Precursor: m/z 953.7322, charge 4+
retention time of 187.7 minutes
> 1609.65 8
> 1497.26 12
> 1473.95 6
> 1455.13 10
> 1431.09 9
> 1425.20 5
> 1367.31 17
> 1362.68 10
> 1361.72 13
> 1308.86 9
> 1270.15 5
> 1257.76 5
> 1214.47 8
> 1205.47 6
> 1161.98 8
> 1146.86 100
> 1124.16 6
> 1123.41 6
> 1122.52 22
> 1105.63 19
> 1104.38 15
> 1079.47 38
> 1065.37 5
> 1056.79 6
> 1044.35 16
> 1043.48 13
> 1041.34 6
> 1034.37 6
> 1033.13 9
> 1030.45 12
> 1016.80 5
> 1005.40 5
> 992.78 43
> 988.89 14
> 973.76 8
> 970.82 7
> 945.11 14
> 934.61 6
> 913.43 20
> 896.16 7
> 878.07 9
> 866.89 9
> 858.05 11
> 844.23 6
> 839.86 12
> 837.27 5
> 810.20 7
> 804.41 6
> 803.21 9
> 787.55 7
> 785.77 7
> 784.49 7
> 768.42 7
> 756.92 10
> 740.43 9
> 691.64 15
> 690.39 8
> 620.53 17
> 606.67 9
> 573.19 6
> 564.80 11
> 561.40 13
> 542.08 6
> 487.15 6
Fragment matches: y3 (561.40); y4 (690.39); b5 (844.23); b15 2+ (973.76); b16 2+ (1030.45); y17 2+ (1041.34); b7 (1043.48); y18 2+ (1105.63); b18 2+ (1122.52); b9 (1257.76); b23 2+ (1361.72); b24 2+ (1455.13)
Ranking: {"[TMT6plex]-EEQEVQATLESEEVDLNAGLHGNWTLENAK[TMT6plex]": "good"}
Modifications: a TMT 6/10/11-plex tag on the N-terminus and a TMT 6/10/11-plex tag on K30
Molecular formula: C158[13C]8H261N41[15N]2O59
Calculated mass: 3810.8954 Da
Precursor mass error: +1.1 ppm
Share of listed intensity explained: 18%
Cleavages seen: 12 of 29
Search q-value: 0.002
Measured neutral mass: 3810.900 Da

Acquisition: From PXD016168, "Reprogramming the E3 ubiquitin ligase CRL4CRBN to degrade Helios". The sample under study is from Homo sapiens. Sample details: run type: fraction series; strain: Jurkat; material: cells; health: T-cell acute lymphoblastic leukemia cell line; time: 4 hours; tmt channels: vehicle (DMSO) x3, ALV1 1 µM, ALV2 1 µM; fraction: 22. The protease used was trypsin. Spectra were acquired by CID fragmentation; the instrument was Orbitrap Fusion Lumos. MS2 resolution: low (0.5 m/z tolerance).